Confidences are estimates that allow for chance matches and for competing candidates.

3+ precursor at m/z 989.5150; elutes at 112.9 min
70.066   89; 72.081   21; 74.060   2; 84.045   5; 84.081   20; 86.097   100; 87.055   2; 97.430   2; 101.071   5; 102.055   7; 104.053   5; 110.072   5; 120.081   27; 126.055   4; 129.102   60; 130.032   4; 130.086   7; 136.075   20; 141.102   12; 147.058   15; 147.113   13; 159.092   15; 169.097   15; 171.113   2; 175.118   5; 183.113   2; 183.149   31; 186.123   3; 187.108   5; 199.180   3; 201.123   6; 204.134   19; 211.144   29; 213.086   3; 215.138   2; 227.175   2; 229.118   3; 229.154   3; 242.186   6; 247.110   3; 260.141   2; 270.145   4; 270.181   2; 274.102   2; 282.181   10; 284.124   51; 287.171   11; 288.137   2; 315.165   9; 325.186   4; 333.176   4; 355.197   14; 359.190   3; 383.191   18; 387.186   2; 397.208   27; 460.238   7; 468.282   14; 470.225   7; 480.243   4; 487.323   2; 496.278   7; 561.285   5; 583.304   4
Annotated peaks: 147.113 y1+, 74.060 y1++, 204.134 y2+, 333.176 y3+, 480.243 y4+, 211.144 b2+, 282.181 b3+, 397.208 b4+, 496.278 b5+, 583.304 b6+, 129.102 y1-H2O+, 130.086 y1-NH3+, 186.123 y2-H2O+, 187.108 y2-NH3+, 315.165 y3-H2O+, 470.225 y8-NH3++, 183.149 a2+, 468.282 a5+, 141.102 internal-PA-CO, 169.097 internal-PA, 183.113 internal-SL-H2O, 199.180 internal-LL-CO, 201.123 internal-SL, 213.086 internal-PD, 227.175 internal-LL, 229.118 internal-DL, 242.186 internal-LK, 260.141 internal-LC[Propionamide]-CO, 284.124 internal-PAD, 288.137 internal-LC[Propionamide], 325.186 internal-PIN, 383.191 internal-PADV, 70.066 P immonium, 72.081 V immonium, 84.045 E-H2O immonium, 84.081 K-NH3 immonium, 86.097 L/I immonium, 87.055 N immonium, 102.055 E immonium, 120.081 F immonium, 136.075 Y immonium
Best candidate: LPADVSPINYSLC[Propionamide]LKPDLLDFTFEGK
Assignment confidence: 0.90
Lower-ranked matches: n/a
Elemental formula: C137H212N30O41S; Calculated mass: 2965.5147 Da; Matched intensity: 85%; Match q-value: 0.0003; From protein: Puromycin-sensitive aminopeptidase (NPEPPS, P55786); Protein positions: 54-79; Taxon: Homo sapiens; Order not fixed by the main ion series: L1-P2, P7-T22

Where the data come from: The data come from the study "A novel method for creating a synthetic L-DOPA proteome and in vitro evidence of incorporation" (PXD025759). The analysed material came from Homo sapiens. Conditions of this sample: strain: SH-SY5Y; material: cell lysate tryptic digest (pooled, untreated cells); treatment: none (unconverted control digest); dose: none. Digestion was done with trypsin. For these measurements the instrument was Q Exactive.